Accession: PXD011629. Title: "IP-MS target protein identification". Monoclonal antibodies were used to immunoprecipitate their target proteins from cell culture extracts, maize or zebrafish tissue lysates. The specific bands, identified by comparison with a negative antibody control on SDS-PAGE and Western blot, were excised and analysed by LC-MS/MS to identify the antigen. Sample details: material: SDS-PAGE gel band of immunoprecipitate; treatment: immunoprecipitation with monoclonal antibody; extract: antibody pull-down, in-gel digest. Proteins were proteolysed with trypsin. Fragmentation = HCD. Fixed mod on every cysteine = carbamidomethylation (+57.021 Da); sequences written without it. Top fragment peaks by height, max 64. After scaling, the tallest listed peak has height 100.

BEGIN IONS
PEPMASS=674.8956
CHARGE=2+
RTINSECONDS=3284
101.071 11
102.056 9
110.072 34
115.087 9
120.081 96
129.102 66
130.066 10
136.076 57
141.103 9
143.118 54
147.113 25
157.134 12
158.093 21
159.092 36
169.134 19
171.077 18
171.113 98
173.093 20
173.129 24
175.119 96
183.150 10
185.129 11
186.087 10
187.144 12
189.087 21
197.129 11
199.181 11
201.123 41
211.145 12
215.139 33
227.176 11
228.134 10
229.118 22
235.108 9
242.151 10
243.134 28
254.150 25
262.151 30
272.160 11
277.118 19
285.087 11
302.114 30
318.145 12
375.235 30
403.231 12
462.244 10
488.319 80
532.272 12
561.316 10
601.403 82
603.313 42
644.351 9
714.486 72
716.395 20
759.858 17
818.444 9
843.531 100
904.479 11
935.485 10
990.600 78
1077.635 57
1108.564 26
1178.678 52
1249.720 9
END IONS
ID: VATSFELIIISR - firm
Chemical formula: C62H105N15O18
Bonds covered: 11 of 11
Source protein: Solute carrier family 2, facilitated glucose transporter member 5 (SLC2A5, P22732)
Protein's organism: Homo sapiens
Order not fixed by the main ion series: none
Ion assignments: [(843.53, "y7"), (171.11, "b2"), (175.12, "y1"), (120.08, "F immonium"), (601.40, "y5"), (488.32, "y4"), (990.60, "y8"), (714.49, "y6"), (1077.64, "y9"), (143.12, "a2"), (1178.68, "y10"), (201.12, "int IS"), (215.14, "int EL-CO"), (262.15, "y2"), (375.24, "y3"), (243.13, "int EL"), (254.15, "b3-H2O"), (173.13, "int IS-CO"), (158.09, "y1-NH3"), (189.09, "int TS"), (173.09, "int AT"), (277.12, "int FE"), (171.08, "int TS-H2O"), (199.18, "int LI-CO"), (272.16, "b3"), (227.18, "int LI"), (1249.72, "y11"), (235.11, "int SF"), (102.06, "E immonium")]